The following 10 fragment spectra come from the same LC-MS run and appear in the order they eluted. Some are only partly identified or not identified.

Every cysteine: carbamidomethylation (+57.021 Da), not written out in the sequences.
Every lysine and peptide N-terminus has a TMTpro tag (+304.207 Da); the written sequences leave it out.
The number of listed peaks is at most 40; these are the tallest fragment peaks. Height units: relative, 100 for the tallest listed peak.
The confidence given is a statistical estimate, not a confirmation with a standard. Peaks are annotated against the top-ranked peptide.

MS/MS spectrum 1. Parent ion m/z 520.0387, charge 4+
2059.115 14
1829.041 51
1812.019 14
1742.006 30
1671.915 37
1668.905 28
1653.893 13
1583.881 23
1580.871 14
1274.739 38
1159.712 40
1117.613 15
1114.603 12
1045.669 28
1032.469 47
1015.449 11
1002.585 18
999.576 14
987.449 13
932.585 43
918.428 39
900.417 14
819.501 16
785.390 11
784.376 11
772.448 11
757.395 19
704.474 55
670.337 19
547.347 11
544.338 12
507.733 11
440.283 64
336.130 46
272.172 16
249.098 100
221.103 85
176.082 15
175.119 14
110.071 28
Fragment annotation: 110.071 is H immonium; 175.119 is y1; 272.172 is y2; 507.733 is b6-H2O^2+; 704.474 is y3; 785.390 is b4-H2O; 819.501 is y4; 900.417 is b5-H2O; 918.428 is b5; 932.585 is y5; 1015.449 is b6-NH3; 1032.469 is b6; 1045.669 is y6; 1159.712 is y7; 1274.739 is y8
Suggested sequence: Q[Ammonia-loss]HSYDNILDKPR
Reliability: more likely than not, 70%

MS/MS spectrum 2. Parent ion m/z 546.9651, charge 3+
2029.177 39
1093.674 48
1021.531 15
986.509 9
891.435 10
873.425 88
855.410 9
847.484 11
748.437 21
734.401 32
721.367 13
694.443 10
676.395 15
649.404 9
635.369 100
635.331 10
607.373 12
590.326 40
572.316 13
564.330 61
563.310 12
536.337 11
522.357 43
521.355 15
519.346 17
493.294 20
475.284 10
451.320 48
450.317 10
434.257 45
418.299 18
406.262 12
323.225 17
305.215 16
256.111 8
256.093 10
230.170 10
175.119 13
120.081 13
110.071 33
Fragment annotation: 175.119 is y1; 305.215 is intact tag; 406.262 is b1; 475.284 is b2-H2O; 493.294 is b2; 536.337 is a3; 564.330 is b3; 572.316 is y6-H2O; 590.326 is y6; 607.373 is a4; 635.369 is b4; 721.367 is y7; 873.425 is y9-H2O; 891.435 is y9; 986.509 is y10-H2O
Suggested sequence: TSAALST[Dehydrated]MGSAISR
Reliability: about even, 55%
Runners-up: TSAALS[Dehydrated]TMGSAISR [less likely, 35%]
Too few site-determining ions to place the modification firmly.

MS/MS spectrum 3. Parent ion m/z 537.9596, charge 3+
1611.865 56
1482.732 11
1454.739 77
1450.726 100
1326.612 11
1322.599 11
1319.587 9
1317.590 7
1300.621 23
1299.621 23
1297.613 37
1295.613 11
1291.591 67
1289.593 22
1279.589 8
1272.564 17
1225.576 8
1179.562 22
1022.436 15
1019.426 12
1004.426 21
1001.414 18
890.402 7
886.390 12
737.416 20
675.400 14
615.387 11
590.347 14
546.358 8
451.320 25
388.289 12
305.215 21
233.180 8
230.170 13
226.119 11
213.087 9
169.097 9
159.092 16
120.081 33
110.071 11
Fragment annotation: no ion series assigned
Suggested sequence: unknown

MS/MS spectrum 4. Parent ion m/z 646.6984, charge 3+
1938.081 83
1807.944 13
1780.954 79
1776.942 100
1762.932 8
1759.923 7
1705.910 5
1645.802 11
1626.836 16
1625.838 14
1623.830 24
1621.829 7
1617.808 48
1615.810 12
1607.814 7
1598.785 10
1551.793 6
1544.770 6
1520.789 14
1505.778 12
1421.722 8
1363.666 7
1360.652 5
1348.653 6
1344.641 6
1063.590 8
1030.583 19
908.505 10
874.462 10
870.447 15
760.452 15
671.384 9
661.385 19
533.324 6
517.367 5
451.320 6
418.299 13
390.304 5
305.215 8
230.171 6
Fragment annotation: no ion series assigned
Suggested sequence: none found

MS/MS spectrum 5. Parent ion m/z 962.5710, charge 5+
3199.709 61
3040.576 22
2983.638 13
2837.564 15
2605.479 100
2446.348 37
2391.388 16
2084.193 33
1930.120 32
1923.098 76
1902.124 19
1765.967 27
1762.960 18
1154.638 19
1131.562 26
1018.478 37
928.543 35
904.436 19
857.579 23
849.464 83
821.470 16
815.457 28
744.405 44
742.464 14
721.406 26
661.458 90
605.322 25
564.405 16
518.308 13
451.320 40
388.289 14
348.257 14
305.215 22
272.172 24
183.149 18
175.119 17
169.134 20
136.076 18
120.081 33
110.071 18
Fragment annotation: 305.215 is intact tag; 451.320 is y1; 564.405 is y2; 605.322 is b3; 661.458 is y3; 815.457 is b5; 857.579 is y5; 928.543 is b6; 1154.638 is b8
Suggested sequence: DQGPILPEPPKNQGPPVVLGPIKN[Deamidated]QDPVIPVPLK
Reliability: less likely, 20%
Runners-up: DQGPILPEPPKN[Deamidated]QGPPVVLGPIKNQDPVIPVPLK [less likely, 20%]; DQGPILPEPPKNQGPPVVLGPIKNQ[Deamidated]DPVIPVPLK [less likely, 5%]; DQGPILPEPPKNQ[Deamidated]GPPVVLGPIKNQDPVIPVPLK [less likely, 5%]

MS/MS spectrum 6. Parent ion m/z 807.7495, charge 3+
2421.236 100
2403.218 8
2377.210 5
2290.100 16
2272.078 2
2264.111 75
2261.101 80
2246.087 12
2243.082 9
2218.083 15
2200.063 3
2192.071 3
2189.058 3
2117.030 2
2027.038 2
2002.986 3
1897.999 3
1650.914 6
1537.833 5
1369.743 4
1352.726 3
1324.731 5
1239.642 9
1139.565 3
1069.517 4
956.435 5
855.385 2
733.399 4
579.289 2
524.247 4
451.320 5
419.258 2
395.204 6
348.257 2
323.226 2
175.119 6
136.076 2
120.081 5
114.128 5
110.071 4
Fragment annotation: no ion series assigned
Suggested sequence: no confident match

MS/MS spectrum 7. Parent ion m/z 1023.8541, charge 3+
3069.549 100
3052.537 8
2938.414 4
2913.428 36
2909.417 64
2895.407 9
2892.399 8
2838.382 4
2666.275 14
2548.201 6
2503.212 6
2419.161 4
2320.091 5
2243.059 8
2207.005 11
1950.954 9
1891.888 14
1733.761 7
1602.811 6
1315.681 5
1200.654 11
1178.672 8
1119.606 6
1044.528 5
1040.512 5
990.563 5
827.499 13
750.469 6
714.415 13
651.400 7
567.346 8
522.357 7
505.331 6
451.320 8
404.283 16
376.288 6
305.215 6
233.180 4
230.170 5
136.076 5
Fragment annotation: 136.076 is Y immonium; 305.215 is intact tag; 376.288 is a1; 404.283 is b1; 451.320 is y1; 505.331 is y2-NH3; 522.357 is y2; 567.346 is b2; 651.400 is y3; 714.415 is b3; 750.469 is y4; 827.499 is b4; 990.563 is b5; 1119.606 is b6; 1178.672 is y9; 1315.681 is y10; 1602.811 is y13; 1891.888 is b13; 1950.954 is y16; 2207.005 is b17; 2243.059 is y18; 2320.091 is b18; 2419.161 is b19; 2503.212 is y20; 2548.201 is b20; 2666.275 is y21; 3069.549 is parent
Suggested sequence: VYFIYEGYQGMVDGGSNIVEAK, carrying a sodium ion in place of a proton (+21.982 Da) at an undetermined site
Reliability: highly likely, 90%

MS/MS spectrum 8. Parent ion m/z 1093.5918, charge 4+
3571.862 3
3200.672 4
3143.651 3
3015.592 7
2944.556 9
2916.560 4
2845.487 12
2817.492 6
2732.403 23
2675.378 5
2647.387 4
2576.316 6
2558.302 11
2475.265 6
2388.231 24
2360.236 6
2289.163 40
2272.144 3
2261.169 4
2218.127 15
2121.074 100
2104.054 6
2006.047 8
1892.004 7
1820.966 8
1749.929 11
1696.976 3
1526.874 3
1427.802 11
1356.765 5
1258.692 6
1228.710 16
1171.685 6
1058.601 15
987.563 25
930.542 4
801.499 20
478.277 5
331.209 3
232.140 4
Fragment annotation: no ion series assigned
Suggested sequence: LQLNPTQAFFLLVNQHSMVSVSTPIADIYEQEK selected as M+2
Reliability: about even, 40%

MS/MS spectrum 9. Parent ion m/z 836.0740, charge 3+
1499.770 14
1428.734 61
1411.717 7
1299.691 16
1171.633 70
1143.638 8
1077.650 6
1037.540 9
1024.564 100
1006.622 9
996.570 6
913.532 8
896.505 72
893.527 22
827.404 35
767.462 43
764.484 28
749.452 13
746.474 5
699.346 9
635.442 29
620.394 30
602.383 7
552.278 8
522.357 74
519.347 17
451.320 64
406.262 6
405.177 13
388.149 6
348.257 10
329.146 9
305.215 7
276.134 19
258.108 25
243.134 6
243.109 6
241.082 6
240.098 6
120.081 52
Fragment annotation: 120.081 is F immonium; 243.109 is y2-H2O; 305.215 is intact tag; 552.278 is b2; 699.346 is b3; 827.404 is b4; 1037.540 is b6
Suggested sequence: SCFQPLFQFGDMQEIIQN
Reliability: about even, 60%

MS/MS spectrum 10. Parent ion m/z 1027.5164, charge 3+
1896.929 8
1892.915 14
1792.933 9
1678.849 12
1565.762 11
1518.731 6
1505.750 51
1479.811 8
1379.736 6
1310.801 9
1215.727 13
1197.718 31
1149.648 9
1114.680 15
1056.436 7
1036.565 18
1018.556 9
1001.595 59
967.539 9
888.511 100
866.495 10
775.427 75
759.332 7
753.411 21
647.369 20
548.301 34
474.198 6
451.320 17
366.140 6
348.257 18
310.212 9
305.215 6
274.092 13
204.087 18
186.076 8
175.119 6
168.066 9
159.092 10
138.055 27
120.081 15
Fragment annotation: 120.081 is F immonium; 175.119 is y1; 305.215 is intact tag; 753.411 is b4; 866.495 is b5; 967.539 is b6; 1036.565 is b7-H2O; 1149.648 is b8-H2O; 1379.736 is b10-H2O; 1518.731 is y13-CH4SO
Suggested sequence: ETFALTSLETVTEALLEIM[Oxidation]EACMR selected as M+2
Reliability: about even, 45%
Runners-up: ETFALTSLETVTEALLEIMEACM[Oxidation]R selected as M+2 [less likely, 15%]
Too few site-determining ions to place the modification firmly.

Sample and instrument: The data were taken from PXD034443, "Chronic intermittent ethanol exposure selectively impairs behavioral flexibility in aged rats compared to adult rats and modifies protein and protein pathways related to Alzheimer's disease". The sample was sourced from Rattus norvegicus. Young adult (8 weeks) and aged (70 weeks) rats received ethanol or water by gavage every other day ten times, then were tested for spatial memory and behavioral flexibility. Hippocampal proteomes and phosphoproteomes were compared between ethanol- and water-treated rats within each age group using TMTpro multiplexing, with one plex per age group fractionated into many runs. Sample conditions: material: hippocampus; time: aged (70 weeks old at start); tmt mix: ethanol gavage and water gavage rats; fraction: 7. Digestion: trypsin. What were the spectra measured on? Q Exactive HF.